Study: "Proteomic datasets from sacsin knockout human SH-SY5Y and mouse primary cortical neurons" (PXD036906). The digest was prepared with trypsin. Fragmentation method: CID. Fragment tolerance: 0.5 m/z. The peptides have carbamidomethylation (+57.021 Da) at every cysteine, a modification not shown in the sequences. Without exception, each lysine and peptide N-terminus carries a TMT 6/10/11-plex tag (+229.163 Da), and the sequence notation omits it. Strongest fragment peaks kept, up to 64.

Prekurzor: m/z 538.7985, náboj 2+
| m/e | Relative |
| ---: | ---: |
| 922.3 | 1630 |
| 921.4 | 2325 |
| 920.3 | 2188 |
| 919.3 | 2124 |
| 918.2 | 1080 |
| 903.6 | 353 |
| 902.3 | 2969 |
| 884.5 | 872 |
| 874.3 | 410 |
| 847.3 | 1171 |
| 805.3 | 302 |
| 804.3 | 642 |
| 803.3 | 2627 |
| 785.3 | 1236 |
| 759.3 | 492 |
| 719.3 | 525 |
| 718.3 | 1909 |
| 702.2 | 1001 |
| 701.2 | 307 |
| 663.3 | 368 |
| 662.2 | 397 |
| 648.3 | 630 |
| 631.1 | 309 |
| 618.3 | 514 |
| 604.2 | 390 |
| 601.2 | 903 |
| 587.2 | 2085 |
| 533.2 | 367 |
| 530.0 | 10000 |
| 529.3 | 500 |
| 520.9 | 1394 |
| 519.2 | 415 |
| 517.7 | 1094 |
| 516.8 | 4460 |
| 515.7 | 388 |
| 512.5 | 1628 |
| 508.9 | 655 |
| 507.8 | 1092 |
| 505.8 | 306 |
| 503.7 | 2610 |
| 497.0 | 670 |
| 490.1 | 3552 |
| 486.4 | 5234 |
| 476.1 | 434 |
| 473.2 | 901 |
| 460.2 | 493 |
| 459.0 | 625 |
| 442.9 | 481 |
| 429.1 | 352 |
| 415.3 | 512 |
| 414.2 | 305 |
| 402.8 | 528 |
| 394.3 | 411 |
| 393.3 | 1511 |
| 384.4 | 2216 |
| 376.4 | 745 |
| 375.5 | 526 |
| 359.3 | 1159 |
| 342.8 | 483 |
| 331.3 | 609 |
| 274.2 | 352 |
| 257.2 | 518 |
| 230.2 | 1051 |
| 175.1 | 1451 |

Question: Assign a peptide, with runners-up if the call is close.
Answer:
1) ENQTTVR (prob. 99%)

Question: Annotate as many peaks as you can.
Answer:
y1 175.1
y2 274.2
b2 473.2
y4 476.1
precursor-H2O^2+ 530.0
y5-NH3 587.2
b3 601.2
y5 604.2
y6-NH3 701.2
b4 702.2
y6 718.3
y6 iso1 719.3
b5-H2O 785.3
b5 803.3
b5 iso1 804.3
b6 902.3